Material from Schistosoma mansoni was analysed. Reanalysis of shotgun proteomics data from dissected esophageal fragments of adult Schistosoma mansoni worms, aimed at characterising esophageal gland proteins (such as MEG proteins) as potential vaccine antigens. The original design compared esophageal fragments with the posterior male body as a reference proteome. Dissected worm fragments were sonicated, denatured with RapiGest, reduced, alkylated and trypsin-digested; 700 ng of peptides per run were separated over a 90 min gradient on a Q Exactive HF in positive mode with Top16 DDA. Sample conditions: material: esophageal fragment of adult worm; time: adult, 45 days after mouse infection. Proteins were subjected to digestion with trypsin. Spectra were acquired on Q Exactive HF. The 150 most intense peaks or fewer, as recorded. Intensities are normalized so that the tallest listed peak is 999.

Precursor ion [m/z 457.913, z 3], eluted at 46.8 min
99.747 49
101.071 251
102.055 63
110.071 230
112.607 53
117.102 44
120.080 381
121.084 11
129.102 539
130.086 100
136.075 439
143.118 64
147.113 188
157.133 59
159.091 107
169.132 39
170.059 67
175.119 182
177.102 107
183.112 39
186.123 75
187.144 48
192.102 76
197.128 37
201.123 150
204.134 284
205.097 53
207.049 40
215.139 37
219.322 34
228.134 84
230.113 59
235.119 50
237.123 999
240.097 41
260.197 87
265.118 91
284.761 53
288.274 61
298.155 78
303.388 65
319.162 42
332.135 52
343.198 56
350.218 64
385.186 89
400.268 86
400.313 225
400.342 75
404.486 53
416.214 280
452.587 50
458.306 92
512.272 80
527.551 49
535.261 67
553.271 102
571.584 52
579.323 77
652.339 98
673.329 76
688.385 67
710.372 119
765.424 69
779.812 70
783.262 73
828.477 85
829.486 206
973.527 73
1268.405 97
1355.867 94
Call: TYLTQLVHPDGK (prob. 99%)
PTMs: none; Formula: C62H98N16O19; Cleavages seen: 8 of 11; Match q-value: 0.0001; Species: Schistosoma mansoni; Precursor neutral mass: 1370.717 Da; Stretches of unproven order: T1-Y2, L3-Q5
Peak annotations: a2 237.123, y1-18 129.102, Y immonium 136.075, y2 204.134, y4 416.214, Q immonium 101.071, H immonium 110.071, y1 147.113, y5 553.271, y1-17 130.086, y6 652.339, b2 265.118, y2-18 186.123, y7 765.424, y5-18 535.261, LVH internal 350.218, LTQ internal 343.198, y3 319.162